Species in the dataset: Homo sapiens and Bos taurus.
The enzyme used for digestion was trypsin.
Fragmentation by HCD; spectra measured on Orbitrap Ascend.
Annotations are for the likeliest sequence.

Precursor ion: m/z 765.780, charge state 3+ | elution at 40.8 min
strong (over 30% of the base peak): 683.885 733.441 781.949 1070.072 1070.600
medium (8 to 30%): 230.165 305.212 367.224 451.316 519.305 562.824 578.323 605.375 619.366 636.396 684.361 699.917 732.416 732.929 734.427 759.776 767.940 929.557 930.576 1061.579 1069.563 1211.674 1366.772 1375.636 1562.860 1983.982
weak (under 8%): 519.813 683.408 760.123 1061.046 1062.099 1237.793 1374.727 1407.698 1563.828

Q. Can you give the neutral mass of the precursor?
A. Using (m/z − 1.00728) × 3, the mass is 2294.318 Da.

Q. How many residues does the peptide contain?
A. Length: 13 residues.

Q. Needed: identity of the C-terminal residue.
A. Lysine, symbol K.

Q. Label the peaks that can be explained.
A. 305.212 = intact tag, 367.224 = y4(2+), 451.316 = y1, 519.305 = b4(2+), 562.824 = b5(2+), 619.366 = b6(2+), 636.396 = y3, 683.885 = b7(2+), 732.416 = b8(2+), 733.441 = y4, 759.776 = parent-H2O(3+), 781.949 = b9(2+), 929.557 = y6, 1366.772 = b7, 1562.860 = b9

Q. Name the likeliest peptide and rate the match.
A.
1. [+304.2071]-K[+304.2071]GQDSIEPVPGQK[+304.2071] [99%]

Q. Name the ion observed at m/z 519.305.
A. The ion b4(2+) accounts for m/z 519.305: the first 4 residues (KGQD), charge 2+.

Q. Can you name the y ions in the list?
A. y1, y3, y4 and y6.

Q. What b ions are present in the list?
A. b4, b5, b6, b7, b8 and b9.

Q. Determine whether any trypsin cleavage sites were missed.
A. Missed sites: 1, after K1.